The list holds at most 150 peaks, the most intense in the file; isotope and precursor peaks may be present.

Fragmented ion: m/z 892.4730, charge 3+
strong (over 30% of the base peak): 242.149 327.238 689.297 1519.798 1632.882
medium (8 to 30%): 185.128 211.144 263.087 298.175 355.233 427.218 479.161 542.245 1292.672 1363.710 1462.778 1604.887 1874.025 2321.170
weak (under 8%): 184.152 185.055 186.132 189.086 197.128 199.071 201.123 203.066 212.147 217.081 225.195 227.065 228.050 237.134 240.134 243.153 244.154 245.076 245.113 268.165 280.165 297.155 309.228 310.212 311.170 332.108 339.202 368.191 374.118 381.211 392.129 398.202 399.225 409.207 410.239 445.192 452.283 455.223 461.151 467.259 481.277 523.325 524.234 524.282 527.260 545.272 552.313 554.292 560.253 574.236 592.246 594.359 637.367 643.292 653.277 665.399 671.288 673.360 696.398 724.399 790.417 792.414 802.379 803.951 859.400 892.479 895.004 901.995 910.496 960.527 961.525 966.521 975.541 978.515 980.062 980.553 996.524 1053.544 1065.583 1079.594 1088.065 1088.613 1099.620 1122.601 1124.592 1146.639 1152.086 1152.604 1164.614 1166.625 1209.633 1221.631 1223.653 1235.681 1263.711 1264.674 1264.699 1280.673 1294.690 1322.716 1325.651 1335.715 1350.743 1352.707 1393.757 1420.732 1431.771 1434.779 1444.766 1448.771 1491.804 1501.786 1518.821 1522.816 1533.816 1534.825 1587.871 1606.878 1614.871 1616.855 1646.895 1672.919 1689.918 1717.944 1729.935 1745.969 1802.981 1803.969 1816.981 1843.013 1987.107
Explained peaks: y6 (689.297) | b3 (242.149) | a4 (327.238) | PLSED internal (542.245) | y2 (263.087) | b2 (185.128) | b21 (1874.025) | PLSE internal (427.218) | b4 (355.233) | PLS internal (298.175) | y24 (2321.170) | y4 (479.161) | y6-H2O (671.288) | SED internal (332.108) | b19 (1717.944) | b22 (1987.107) | y2-H2O (245.076) | b3 M+1 (243.153) | PLS-H2O internal (280.165) | PAA internal (240.134) | PAAA internal (311.170) | b14 (1350.743) | y4-H2O (461.151) | b18 (1646.895) | y5 (592.246) | PAGAA internal (368.191) | y7 (802.379) | b27++ (1264.674) | b13 (1263.711) | PAGAAV internal (467.259) | b2 M+1 (186.132) | PAGA internal (297.155) | GIP internal (268.165) | b15++ (724.399) | GIPA internal (339.202) | PAAAS internal (398.202) | y3-H2O (374.118) | y3 (392.129) | LSED internal (445.192) | b5 (452.283) | y8 (859.400) | y14 (1325.651) | y24-H2O++ (1152.086) | PAAASF internal (545.272) | b6 (523.325) | y5-H2O (574.236) | b12-H2O (1146.639) | b7 (594.359) | b3 M+2 (244.154) | b8 (665.399)
Call: ALGIPAAASFKHVSPAGAAVGIPLSEDE, firm, 99%
PTMs: none; Chemical formula: C120H191N31O38; Precursor error: +0.2 ppm; Share of listed intensity explained: 52%; Backbone bonds with an ion: 20 of 27; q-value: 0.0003; From protein: Bifunctional purine biosynthesis protein ATIC (ATIC, P31939); Location: 256-283; Taxon: Homo sapiens; Observed mass: 2674.397 Da; Order not fixed by the main ion series: A1-L2, S9-V13, A16-A18

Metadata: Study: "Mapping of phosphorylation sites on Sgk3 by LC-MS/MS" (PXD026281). Taxonomy: Homo sapiens. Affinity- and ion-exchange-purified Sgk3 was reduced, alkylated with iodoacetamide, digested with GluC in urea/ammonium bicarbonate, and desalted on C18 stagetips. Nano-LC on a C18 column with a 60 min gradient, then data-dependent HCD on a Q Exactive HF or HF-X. The sample: strain: HEK 293T cells (expression host); material: purified recombinant Sgk3 protein; extract: GluC digest. The proteins were cleaved with Glu-C. The peak lists were processed by MaxQuant, which moves fragments of known charge to their 1+ m/z.